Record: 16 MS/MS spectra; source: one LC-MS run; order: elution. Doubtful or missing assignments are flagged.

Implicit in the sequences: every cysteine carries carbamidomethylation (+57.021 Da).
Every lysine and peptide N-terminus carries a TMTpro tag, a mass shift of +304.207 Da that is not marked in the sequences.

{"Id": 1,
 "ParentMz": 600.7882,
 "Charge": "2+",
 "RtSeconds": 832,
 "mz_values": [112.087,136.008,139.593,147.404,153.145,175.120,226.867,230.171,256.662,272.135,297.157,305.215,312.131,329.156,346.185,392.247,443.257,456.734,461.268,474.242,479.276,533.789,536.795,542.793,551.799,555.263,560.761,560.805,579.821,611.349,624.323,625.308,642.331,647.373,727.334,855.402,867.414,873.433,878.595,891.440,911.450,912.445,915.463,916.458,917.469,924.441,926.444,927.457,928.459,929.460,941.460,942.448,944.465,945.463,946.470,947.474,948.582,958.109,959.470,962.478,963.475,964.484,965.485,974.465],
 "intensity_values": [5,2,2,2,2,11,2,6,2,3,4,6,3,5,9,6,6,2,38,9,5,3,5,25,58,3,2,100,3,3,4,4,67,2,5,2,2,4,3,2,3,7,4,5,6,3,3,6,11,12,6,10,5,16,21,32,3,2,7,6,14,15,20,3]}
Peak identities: 175.120 = y1 +R | 346.185 = y3 +GN | 474.242 = y4 +Q | 642.331 = y6 +PA | 392.247 = b1 +S | 727.334 = b4 +S[+79.9663]PA | 855.402 = b5 +Q | 272.135 = y2-NH3 | 329.156 = y3-NH3 | 625.308 = y6-NH3 | 461.268 = b2-H3PO4 | 551.799 = precursor-H3PO4++ | 297.157 = int(PAQ) | 112.087 = imm. R-NH3 | 305.215 = intact tag
ID: SS[+79.9663]PAQGNR
Est. probability: 99%
Other possibilities: -
Chemical formula: C39[13C]7H79N14[15N]2O19P | Calculated mass: 1199.5621 Da | Explained intensity: 36% | Order taken from the database: P3-A4, G6-N7

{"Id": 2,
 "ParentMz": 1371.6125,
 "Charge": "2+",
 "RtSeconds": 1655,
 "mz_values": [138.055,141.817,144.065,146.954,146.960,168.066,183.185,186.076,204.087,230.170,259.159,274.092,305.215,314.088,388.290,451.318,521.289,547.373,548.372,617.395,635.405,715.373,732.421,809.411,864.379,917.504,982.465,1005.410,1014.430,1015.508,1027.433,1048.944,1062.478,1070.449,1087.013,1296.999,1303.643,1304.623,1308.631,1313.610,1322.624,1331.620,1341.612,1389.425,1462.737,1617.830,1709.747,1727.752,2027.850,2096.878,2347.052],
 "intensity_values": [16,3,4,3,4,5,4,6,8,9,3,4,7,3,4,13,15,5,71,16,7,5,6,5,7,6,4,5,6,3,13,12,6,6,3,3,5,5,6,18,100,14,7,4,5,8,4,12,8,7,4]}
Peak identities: 451.318 = y1 +K | 548.372 = y2 +P | 715.373 = y3 +S[+79.9663] | 521.289 = b2 +TD | 1027.433 = b7 | 1341.612 = b10 +ASR | 1727.752 = b14 | 864.379 = b14++ | 2027.850 = b17 +NAD | 1014.430 = b17++ | 617.395 = y3-H3PO4 | 732.421 = y4-H3PO4 | 917.504 = y6-H3PO4 | 1303.643 = y10-H3PO4 | 1617.830 = y13-H3PO4 | 809.411 = y13-H3PO4++ | 982.465 = y17-H3PO4++ | 1062.478 = y18-H3PO4++ | 1709.747 = b14-H2O | 2096.878 = b18-H3PO4 | 1048.944 = b18-H3PO4++ | 1313.610 = a10 | 1322.624 = precursor-H3PO4++ | 305.215 = intact tag
ID: TDCSSGDASRPSSDNADS[+79.9663]PK
Est. probability: 90%
Other possibilities: -
Chemical formula: C93[13C]14H175N28[15N]4O47PS | Calculated mass: 2741.2097 Da | Explained intensity: 71% | Order taken from the database: T1-D2, C3-D7, A8-R10, P11-D14, N15-D17

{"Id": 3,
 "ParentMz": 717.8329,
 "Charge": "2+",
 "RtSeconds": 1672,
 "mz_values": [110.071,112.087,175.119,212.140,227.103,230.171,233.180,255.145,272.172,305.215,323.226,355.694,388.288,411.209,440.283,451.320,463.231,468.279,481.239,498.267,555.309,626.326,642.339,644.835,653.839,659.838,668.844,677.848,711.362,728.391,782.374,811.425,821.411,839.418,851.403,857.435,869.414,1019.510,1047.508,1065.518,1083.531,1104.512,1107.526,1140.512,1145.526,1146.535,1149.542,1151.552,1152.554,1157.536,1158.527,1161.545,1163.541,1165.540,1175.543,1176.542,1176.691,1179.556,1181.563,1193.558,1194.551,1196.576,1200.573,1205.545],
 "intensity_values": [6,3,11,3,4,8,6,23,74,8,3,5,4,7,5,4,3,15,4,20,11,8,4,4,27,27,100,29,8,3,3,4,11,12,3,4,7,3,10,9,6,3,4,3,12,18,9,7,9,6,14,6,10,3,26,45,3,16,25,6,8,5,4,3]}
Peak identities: 175.119 = y1 +R | 272.172 = y2 +P | 498.267 = y4 +PE | 626.326 = y5 +Q | 468.279 = b1 +Y | 555.309 = b2 +S | 642.339 = b3 +S | 255.145 = y2-NH3 | 481.239 = y4-NH3 | 782.374 = y7-H3PO4 | 869.414 = y8-H3PO4 | 711.362 = b4-H3PO4 | 839.418 = b5-H3PO4 | 1065.518 = b7-H3PO4 | 440.283 = a1 | 668.844 = precursor-H3PO4++ | 227.103 = int(PE) | 112.087 = imm. R-NH3 | 305.215 = intact tag
ID: YSSS[+79.9663]QPEPR
Est. probability: 95%
Other possibilities: YSS[+79.9663]SQPEPR, probability 5%
Chemical formula: C52[13C]7H93N14[15N]2O23P | Calculated mass: 1433.6513 Da | Explained intensity: 43% | Order taken from the database: P6-E7

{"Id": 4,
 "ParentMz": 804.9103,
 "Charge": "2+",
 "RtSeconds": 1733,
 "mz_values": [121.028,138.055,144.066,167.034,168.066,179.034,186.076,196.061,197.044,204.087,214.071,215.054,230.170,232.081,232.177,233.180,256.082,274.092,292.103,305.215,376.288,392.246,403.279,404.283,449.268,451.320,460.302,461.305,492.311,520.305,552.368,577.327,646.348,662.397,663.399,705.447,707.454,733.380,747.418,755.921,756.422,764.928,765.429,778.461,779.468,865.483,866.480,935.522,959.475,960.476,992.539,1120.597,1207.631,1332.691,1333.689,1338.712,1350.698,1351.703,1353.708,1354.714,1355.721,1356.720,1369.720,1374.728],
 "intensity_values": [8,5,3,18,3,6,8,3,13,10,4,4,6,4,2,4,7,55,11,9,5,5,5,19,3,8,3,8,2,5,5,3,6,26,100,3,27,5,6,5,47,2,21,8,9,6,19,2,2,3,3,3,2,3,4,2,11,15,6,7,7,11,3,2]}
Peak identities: 451.320 = y1 +K | 552.368 = y2 +T | 778.461 = y4 +PE | 392.246 = b1 +S | 449.268 = b2 +G | 520.305 = b3 +A | 577.327 = b4 +G | 663.399 = y3-H2O | 646.348 = b5-H3PO4 | 733.380 = b6-H3PO4 | 959.475 = b8-H3PO4 | 492.311 = a3 | 755.921 = precursor-H3PO4++ | 305.215 = intact tag | 960.476 = b8-H3PO4 isotope
ID: SGAGS[+79.9663]SPETK
Est. probability: 90%
Other possibilities: SGAGSS[+79.9663]PETK, probability 10%
Chemical formula: C52[13C]14H112N13[15N]4O26P | Calculated mass: 1607.8053 Da | Explained intensity: 27% | Order taken from the database: S5-S6, P7-E8

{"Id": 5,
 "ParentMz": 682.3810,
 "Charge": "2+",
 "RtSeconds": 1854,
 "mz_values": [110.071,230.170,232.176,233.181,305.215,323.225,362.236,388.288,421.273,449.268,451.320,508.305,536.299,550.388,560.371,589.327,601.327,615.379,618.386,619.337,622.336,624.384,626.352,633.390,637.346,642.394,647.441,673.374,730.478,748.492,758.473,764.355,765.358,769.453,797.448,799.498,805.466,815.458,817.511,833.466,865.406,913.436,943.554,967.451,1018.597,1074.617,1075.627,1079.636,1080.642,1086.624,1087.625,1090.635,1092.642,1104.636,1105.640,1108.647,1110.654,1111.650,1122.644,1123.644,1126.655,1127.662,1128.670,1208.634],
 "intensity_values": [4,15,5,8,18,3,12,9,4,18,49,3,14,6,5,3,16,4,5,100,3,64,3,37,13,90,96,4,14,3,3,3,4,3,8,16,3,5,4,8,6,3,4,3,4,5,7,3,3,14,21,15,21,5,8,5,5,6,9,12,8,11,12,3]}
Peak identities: 451.320 = y1 +K | 550.388 = y2 +V | 647.441 = y3 +P | 362.236 = b1 +G | 449.268 = b2 +S | 536.299 = b3 +S | 913.436 = b6 +T[+79.9663]PV | 730.478 = y4-H3PO4 | 817.511 = y5-H3PO4 | 619.337 = b4-H3PO4 | 815.458 = b6-H3PO4 | 421.273 = a2 | 508.305 = a3 | 633.390 = precursor-H3PO4++ | 673.374 = precursor-H2O++ | 305.215 = intact tag
ID: GSST[+79.9663]PVK
Est. probability: 98%
Other possibilities: -
Chemical formula: C44[13C]14H101N10[15N]4O20P | Calculated mass: 1362.7405 Da | Explained intensity: 44% | Order taken from the database: none

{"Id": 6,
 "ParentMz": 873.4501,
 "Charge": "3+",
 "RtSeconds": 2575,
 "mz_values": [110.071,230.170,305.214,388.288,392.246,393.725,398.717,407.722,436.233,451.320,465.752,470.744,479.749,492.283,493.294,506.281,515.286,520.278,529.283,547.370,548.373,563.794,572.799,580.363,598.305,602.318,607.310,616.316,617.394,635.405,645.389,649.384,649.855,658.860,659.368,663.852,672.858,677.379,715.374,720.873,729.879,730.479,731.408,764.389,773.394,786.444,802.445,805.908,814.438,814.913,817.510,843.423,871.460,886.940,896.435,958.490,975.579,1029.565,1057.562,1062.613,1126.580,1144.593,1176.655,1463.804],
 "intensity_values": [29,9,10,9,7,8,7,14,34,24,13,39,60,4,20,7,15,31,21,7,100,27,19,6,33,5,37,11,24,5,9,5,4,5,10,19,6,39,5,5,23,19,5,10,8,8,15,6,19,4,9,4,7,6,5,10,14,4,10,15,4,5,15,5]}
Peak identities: 451.320 = y1 +K | 548.373 = y2 +P | 715.374 = y3 +S[+79.9663] | 392.246 = b1 +S | 493.294 = b2 +T | 677.379 = b4 +PS | 814.438 = b5 +H | 407.722 = b5++ | 871.460 = b6 +G | 436.233 = b6++ | 958.490 = b7 +S | 479.749 = b7++ | 1057.562 = b8 +V | 529.283 = b8++ | 1144.593 = b9 +S | 572.799 = b9++ | 616.316 = b10++ +S | 672.858 = b11++ +L | 729.879 = b12++ +N | 773.394 = b13++ +S | 617.394 = y3-H3PO4 | 730.479 = y4-H3PO4 | 817.510 = y5-H3PO4 | 975.579 = y7-H3PO4 | 1062.613 = y8-H3PO4 | 1176.655 = y9-H3PO4 | 1463.804 = y12-H3PO4 | 659.368 = b4-H2O | 398.717 = b5-H2O++ | 470.744 = b7-H2O++ | 520.278 = b8-H2O++ | 1126.580 = b9-H2O | 563.794 = b9-H2O++ | 607.310 = b10-H2O++ | 663.852 = b11-H2O++ | 720.873 = b12-H2O++ | 764.389 = b13-H2O++ | 814.913 = b14-H2O++ | 843.423 = b15-H2O++ | 886.940 = b16-H2O++ | 649.384 = a4 | 786.444 = a5 | 1029.565 = a8 | 110.071 = imm. H | 305.214 = intact tag
ID: STPSHGSVSSLNSTGSLS[+79.9663]PK
Est. probability: 90%
Other possibilities: STPSHGSVSSLNSTGS[+79.9663]LSPK, probability 5%
Chemical formula: C95[13C]14H183N26[15N]4O41P | Calculated mass: 2617.3246 Da | Explained intensity: 82% | Order taken from the database: P3-S4, T14-L17

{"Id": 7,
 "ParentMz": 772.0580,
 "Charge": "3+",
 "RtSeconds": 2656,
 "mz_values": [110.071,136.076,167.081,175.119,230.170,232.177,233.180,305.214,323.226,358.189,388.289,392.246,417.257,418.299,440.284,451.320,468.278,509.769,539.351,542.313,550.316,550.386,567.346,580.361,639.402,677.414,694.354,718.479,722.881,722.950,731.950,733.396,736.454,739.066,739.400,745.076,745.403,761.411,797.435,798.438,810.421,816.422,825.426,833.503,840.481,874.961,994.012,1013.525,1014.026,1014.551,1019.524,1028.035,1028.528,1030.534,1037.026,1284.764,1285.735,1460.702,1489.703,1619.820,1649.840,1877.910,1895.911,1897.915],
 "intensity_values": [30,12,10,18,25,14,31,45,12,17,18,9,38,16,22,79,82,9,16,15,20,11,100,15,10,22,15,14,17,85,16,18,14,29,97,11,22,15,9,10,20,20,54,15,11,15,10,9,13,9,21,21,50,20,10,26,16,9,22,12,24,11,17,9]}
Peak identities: 451.320 = y1 +K | 580.361 = y2 +E | 840.481 = y4 +PY | 542.313 = y6++ +RS | 468.278 = b1 +Y | 567.346 = b2 +V | 1649.840 = y12-H3PO4 | 825.426 = y12-H3PO4++ | 874.961 = y13-H3PO4++ | 440.284 = a1 | 539.351 = a2 | 739.400 = precursor-H3PO4+++ | 136.076 = imm. Y | 305.214 = intact tag
ID: YVPPS[+79.9663]STDRSPYEK
Est. probability: 40%
Other possibilities: YVPPSS[+79.9663]TDRSPYEK, probability 30%; YVPPSSTDRS[+79.9663]PYEK, probability 10%; YVPPSST[+79.9663]DRSPYEK, probability 10%

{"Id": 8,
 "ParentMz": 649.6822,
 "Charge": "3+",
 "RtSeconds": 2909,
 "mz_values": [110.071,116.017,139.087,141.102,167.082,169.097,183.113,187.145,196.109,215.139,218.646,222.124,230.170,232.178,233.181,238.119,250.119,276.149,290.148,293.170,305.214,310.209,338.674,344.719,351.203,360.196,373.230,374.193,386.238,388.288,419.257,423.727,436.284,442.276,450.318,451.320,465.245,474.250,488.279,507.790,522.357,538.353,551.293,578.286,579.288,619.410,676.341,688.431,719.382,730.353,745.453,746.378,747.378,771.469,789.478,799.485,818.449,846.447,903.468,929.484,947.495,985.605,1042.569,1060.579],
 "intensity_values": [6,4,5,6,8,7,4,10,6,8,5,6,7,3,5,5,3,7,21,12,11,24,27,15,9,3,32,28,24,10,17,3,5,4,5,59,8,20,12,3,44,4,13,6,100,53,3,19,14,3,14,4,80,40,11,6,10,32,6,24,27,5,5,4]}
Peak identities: 451.320 = y1 +K | 522.357 = y2 +A | 619.410 = y3 +P | 310.209 = y3++ | 551.293 = y7++ | 419.257 = b1 +N | 579.288 = b2 +C | 676.341 = b3 +P | 747.378 = b4 +A | 846.447 = b5 +V | 947.495 = b6 +T | 1060.579 = b7 +L | 688.431 = y4-H3PO4 | 344.719 = y4-H3PO4++ | 789.478 = y5-H3PO4 | 730.353 = b4-NH3 | 929.484 = b6-H2O | 1042.569 = b7-H2O | 719.382 = a4 | 818.449 = a5 | 141.102 = int(PA-CO) | 169.097 = int(PA) | 187.145 = int(TL-CO) | 215.139 = int(TL) | 305.214 = intact tag
ID: NCPAVTLTS[+79.9663]PAK
Est. probability: 99%
Other possibilities: -
Chemical formula: C69[13C]14H142N17[15N]4O27PS | Calculated mass: 1946.0193 Da | Explained intensity: 61% | Order taken from the database: T8-S9

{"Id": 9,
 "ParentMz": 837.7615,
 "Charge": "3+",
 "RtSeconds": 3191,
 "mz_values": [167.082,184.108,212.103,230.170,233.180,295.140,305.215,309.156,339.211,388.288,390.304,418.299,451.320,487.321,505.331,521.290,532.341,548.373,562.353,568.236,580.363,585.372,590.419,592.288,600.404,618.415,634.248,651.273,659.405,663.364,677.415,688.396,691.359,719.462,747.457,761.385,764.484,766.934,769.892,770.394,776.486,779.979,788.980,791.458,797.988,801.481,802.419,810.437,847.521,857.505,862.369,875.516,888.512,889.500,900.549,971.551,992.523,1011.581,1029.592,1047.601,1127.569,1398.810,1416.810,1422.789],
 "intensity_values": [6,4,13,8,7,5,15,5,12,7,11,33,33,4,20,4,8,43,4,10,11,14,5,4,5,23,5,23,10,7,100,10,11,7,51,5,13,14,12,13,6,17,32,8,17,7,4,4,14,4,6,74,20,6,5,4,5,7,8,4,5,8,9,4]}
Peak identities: 451.320 = y1 +K | 580.363 = y2 +E | 677.415 = y3 +P | 339.211 = y3++ | 791.458 = y4 +N | 888.512 = y5 +P | 418.299 = b1 +I | 505.331 = b2 +S | 618.415 = b3 +L | 747.457 = b4 +E | 875.516 = b5 +Q | 562.353 = y2-H2O | 659.405 = y3-H2O | 971.551 = y6-H3PO4 | 769.892 = y12-H3PO4++ | 487.321 = b2-H2O | 600.404 = b3-H2O | 857.505 = b5-H2O | 390.304 = a1 | 590.419 = a3 | 719.462 = a4 | 847.521 = a5 | 184.108 = int(PN-CO) | 212.103 = int(PN) | 309.156 = int(PPN) | 568.236 = int(PPNGSD) | 305.215 = intact tag | 770.394 = y12-H3PO4++ isotope
ID: ISLEQPPNGSDT[+79.9663]PNPEK
Est. probability: 90%
Other possibilities: ISLEQPPNGS[+79.9663]DTPNPEK, probability 10%
Chemical formula: C93[13C]14H174N23[15N]4O39P | Calculated mass: 2510.2551 Da | Explained intensity: 60% | Order taken from the database: P6-T12

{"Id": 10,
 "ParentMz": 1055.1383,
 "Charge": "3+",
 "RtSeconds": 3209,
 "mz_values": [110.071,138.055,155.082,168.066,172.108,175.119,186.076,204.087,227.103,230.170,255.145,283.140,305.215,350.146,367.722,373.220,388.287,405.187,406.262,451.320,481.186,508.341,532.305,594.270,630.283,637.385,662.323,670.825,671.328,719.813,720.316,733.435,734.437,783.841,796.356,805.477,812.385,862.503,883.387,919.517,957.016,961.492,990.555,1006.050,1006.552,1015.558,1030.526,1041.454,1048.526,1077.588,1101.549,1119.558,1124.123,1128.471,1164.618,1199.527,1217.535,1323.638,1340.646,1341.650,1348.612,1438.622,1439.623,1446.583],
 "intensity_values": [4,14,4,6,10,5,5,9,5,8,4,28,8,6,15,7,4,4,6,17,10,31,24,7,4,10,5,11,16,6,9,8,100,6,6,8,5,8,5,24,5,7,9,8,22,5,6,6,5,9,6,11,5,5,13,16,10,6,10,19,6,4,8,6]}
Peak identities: 451.320 = y1 +K | 508.341 = y2 +G | 637.385 = y3 +E | 734.437 = y4 +P | 367.722 = y4++ | 805.477 = y5 +A | 862.503 = y6 +G | 919.517 = y7 +G | 990.555 = y8 +A | 1077.588 = y9 +S | 1164.618 = y10 +S | 406.262 = b1 +T | 630.283 = b3 +GS[+79.9663] | 1217.535 = b10 | 532.305 = b3-H3PO4 | 796.356 = b5-H2O | 883.387 = b6-H2O | 961.492 = b8-H3PO4 | 1041.454 = b8-H2O | 1048.526 = b9-H3PO4 | 1119.558 = b10-H3PO4 | 1199.527 = b10-H2O | 1446.583 = b12-H3PO4 | 155.082 = int(PG) | 227.103 = int(PE) | 283.140 = int(GGAP) | 305.215 = intact tag
ID: TGS[+79.9663]PSSSASACS[+79.9663]PGGMLSSAGGAPEGK
Est. probability: 98%
Other possibilities: -
Chemical formula: C110[13C]14H207N31[15N]4O52P2S2 | Calculated mass: 3162.3897 Da | Explained intensity: 58% | Order taken from the database: G2-S3, P4-A10, C11-L17

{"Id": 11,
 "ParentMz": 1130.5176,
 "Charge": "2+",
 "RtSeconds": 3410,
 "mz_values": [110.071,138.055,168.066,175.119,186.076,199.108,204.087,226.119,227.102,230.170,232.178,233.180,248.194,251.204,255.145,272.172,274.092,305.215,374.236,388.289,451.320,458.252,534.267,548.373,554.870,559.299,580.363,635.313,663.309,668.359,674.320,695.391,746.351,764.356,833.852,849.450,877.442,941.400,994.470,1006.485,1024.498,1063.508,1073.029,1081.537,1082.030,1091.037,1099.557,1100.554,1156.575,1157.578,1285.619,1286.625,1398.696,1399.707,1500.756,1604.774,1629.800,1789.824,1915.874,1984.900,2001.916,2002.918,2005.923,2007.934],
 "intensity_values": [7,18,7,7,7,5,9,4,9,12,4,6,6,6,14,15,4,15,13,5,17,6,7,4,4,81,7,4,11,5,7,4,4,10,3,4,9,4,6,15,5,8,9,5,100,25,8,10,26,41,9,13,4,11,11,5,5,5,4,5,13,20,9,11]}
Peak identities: 175.119 = y1 +R | 272.172 = y2 +P | 458.252 = y3 +W | 559.299 = y4 +T | 674.320 = y5 +D | 1099.557 = y9 | 1156.575 = y10 +G | 1285.619 = y11 +E | 1398.696 = y12 +L | 255.145 = y2-NH3 | 534.267 = b2-H3PO4 | 663.309 = b3-H3PO4 | 764.356 = b4-H3PO4 | 877.442 = b5-H3PO4 | 1006.485 = b6-H3PO4 | 1063.508 = b7-H3PO4 | 1081.537 = precursor-H3PO4++ | 305.215 = intact tag | 1100.554 = y9 isotope | 1286.625 = y11 isotope
ID: S[+79.9663]CETLEGPQTVDTWPR
Est. probability: 99%
Other possibilities: -
Chemical formula: C87[13C]7H148N23[15N]2O35PS | Calculated mass: 2259.0204 Da | Explained intensity: 37% | Order taken from the database: S1-T4, P8-V11

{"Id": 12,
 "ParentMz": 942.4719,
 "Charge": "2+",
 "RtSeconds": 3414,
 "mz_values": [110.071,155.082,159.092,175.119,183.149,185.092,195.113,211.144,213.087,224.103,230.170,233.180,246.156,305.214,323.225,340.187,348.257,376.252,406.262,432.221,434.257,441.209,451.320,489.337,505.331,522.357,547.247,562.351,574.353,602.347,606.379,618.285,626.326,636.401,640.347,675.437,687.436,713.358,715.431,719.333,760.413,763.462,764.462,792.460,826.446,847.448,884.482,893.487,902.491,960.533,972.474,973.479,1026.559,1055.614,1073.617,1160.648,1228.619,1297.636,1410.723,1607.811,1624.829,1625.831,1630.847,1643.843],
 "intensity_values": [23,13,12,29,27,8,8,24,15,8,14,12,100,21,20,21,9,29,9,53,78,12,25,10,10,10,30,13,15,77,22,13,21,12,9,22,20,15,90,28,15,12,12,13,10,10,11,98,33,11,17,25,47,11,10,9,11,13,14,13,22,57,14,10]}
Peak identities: 175.119 = y1 +R | 246.156 = y2 +A | 626.326 = y6 | 713.358 = y7 +S | 826.446 = y8 +L | 1026.559 = y10 +SI | 1228.619 = y12 +SD | 376.252 = b1 +A | 489.337 = b2 +L | 441.209 = y4-NH3 | 1297.636 = y13-H3PO4 | 1410.723 = y14-H3PO4 | 760.413 = b5-H3PO4 | 847.448 = b6-H3PO4 | 960.533 = b7-H3PO4 | 1073.617 = b8-H3PO4 | 1160.648 = b9-H3PO4 | 348.257 = a1 | 893.487 = precursor-H3PO4++ | 305.214 = intact tag
ID: ALS[+79.9663]SDSILSPAPDAR
Est. probability: 95%
Other possibilities: -
Chemical formula: C71[13C]7H132N19[15N]2O30P | Calculated mass: 1882.9362 Da | Explained intensity: 33% | Order taken from the database: S4-D5, S6-I7, P10-D13

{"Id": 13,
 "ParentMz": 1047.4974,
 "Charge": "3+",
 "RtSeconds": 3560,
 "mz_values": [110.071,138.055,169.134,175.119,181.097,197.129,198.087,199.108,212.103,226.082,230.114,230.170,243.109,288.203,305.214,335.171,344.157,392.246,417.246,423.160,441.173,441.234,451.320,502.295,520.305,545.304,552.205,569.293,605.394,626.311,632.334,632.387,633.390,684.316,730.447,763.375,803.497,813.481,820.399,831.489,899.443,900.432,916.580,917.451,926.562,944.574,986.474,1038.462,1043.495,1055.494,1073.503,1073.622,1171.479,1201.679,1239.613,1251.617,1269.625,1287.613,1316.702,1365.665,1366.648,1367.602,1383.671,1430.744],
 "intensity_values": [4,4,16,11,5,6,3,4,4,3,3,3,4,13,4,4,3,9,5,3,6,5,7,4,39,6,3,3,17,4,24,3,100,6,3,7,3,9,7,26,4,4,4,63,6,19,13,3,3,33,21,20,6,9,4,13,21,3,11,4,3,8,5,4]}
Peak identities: 175.119 = y1 +R | 288.203 = y2 +L | 417.246 = y3 +E | 545.304 = y4 +Q | 632.334 = y5 +S | 763.375 = y6 +M | 820.399 = y7 +G | 917.451 = y8 +P | 1171.479 = y10 +SS[+79.9663] | 1367.602 = y12 +PV | 392.246 = b1 +S | 520.305 = b2 +Q | 633.390 = b3 +L | 730.447 = b4 +P | 831.489 = b5 +T | 944.574 = b6 +L | 1073.622 = b7 +E | 1201.679 = b8 +Q | 1316.702 = b9 +D | 1430.744 = b11 +GG | 899.443 = y8-H2O | 900.432 = y8-NH3 | 986.474 = y9-H3PO4 | 1073.503 = y10-H3PO4 | 1269.625 = y12-H3PO4 | 1383.671 = y13-H3PO4 | 502.295 = b2-H2O | 813.481 = b5-H2O | 926.562 = b6-H2O | 605.394 = a3 | 803.497 = a5 | 916.580 = a6 | 169.134 = int(PV-CO) | 181.097 = int(PT-H2O) | 197.129 = int(PV) | 199.108 = int(PT) | 212.103 = int(NP) | 230.114 = int(TQ) | 243.109 = int(QN) | 344.157 = int(TQN) | 441.234 = int(PTLE) | 569.293 = int(PTLEQ) | 684.316 = int(PTLEQD) | 305.214 = intact tag
ID: SQLPTLEQDGGTQNPVSS[+79.9663]PGMSQELR
Est. probability: 98%
Other possibilities: -
Chemical formula: C121[13C]7H212N35[15N]2O50PS | Calculated mass: 3139.4818 Da | Explained intensity: 83% | Order taken from the database: T12-N14, P15-V16, S17-S18

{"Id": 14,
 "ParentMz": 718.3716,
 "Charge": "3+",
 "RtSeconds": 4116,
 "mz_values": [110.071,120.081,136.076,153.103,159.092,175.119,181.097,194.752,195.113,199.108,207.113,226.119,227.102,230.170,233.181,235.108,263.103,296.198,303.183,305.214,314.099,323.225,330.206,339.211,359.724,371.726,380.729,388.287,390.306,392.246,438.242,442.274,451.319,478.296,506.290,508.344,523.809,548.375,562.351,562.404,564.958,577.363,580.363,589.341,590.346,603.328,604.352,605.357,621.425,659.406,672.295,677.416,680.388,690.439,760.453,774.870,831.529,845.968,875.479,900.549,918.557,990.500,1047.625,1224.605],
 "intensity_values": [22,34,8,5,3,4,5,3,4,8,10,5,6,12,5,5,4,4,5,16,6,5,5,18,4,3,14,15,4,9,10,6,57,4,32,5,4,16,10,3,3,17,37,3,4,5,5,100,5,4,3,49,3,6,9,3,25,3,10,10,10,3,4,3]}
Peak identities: 451.319 = y1 +K | 580.363 = y2 +E | 677.416 = y3 +P | 339.211 = y3++ | 392.246 = b1 +S | 506.290 = b2 +N | 605.357 = b3 +V | 831.529 = b5 +LL | 918.557 = b6 +S | 562.351 = y2-H2O | 659.406 = y3-H2O | 330.206 = y3-H2O++ | 760.453 = y4-H3PO4 | 380.729 = y4-H3PO4++ | 875.479 = y5-H3PO4 | 438.242 = y5-H3PO4++ | 990.500 = y6-H3PO4 | 1224.605 = y8-H3PO4 | 900.549 = b6-H2O | 1047.625 = b7-H2O | 478.296 = a2 | 577.363 = a3 | 199.108 = int(PE-CO) | 207.113 = int(SF-CO) | 227.102 = int(PE) | 235.108 = int(SF) | 263.103 = int(FD) | 120.081 = imm. F | 305.214 = intact tag
ID: SNVLLSFDDT[+79.9663]PEK
Est. probability: 99%
Other possibilities: -
Chemical formula: C80[13C]14H152N17[15N]4O33P | Calculated mass: 2152.0950 Da | Explained intensity: 72% | Order taken from the database: F7-T10

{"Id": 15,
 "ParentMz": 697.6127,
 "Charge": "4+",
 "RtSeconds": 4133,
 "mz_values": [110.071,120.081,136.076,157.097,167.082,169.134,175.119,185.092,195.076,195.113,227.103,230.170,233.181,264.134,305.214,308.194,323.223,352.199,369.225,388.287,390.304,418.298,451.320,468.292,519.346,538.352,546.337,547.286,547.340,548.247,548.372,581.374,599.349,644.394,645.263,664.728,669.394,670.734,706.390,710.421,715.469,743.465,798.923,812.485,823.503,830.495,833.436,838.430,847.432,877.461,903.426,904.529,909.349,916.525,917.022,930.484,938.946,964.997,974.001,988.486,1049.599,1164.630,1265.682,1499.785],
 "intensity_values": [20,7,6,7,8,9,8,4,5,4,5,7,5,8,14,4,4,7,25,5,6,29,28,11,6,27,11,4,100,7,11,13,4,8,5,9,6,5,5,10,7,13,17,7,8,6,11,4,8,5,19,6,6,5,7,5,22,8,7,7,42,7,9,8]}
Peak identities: 175.119 = y1 +R | 369.225 = y3 +PP | 468.292 = y4 +V | 581.374 = y5 +L | 710.421 = y6 +E | 823.503 = y7 +L | 1049.599 = y9 +PE | 1164.630 = y10 +D | 1265.682 = y11 +T | 1499.785 = y13 +PH | 798.923 = y14++ +P | 418.298 = b1 +L | 547.340 = b2 +E | 644.394 = b3 +P | 743.465 = b4 +V | 830.495 = b5 +S | 352.199 = y3-NH3 | 833.436 = y15-H3PO4++ | 930.484 = y17-H3PO4++ | 974.001 = y18-H3PO4++ | 812.485 = b5-H2O | 390.304 = a1 | 519.346 = a2 | 715.469 = a4 | 157.097 = int(SP-CO) | 167.082 = int(SP-H2O) | 185.092 = int(SP) | 195.113 = int(PP) | 227.103 = int(EP) | 548.247 = int(PPHTD) | 645.263 = int(PVSPPS[+79.9663]) | 110.071 = imm. H | 305.214 = intact tag
ID: LEPVSPPS[+79.9663]PPHTDPELELVPPR
Est. probability: 98%
Other possibilities: -
Chemical formula: C117[13C]7H197N28[15N]2O40P | Calculated mass: 2786.4217 Da | Explained intensity: 62% | Order taken from the database: P6-S8, P10-H11, P14-E15

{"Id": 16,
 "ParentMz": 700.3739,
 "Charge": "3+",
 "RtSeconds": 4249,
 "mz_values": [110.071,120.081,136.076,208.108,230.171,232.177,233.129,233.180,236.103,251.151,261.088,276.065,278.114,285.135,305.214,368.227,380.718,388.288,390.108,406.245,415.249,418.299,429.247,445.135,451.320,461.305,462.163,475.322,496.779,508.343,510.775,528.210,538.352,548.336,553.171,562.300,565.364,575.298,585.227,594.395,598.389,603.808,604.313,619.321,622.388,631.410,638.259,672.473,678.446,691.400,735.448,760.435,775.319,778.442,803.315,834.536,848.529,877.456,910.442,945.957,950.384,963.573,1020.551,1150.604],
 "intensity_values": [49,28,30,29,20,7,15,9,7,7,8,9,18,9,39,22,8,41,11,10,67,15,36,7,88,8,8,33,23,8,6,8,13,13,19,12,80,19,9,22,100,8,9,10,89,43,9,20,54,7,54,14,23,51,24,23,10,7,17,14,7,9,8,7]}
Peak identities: 451.320 = y1 +K | 565.364 = y2 +N | 678.446 = y3 +L | 834.536 = y5 +GV | 963.573 = y6 +E | 418.299 = b1 +L | 475.322 = b2 +G | 622.388 = b3 +F | 548.336 = y2-NH3 | 778.442 = b5-H3PO4 | 594.395 = a3 | 120.081 = imm. F | 136.076 = imm. Y | 305.214 = intact tag
ID: LGFSS[+79.9663]PYEGVLNK
Est. probability: 75%
Other possibilities: LGFS[+79.9663]SPYEGVLNK, probability 20%

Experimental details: The sample material stems from Homo sapiens. Conditions of this sample: strain: HEC-50B; material: cells; time: 12 days culture; extract: phosphopeptides (Fe-NTA enrichment); mixed conditions: wild type and MAPK14 knockout, 2D monolayer and 3D spheroid; fraction: 4. The proteins underwent trypsin digestion. Recorded with HCD fragmentation (instrument: Orbitrap Exploris 480).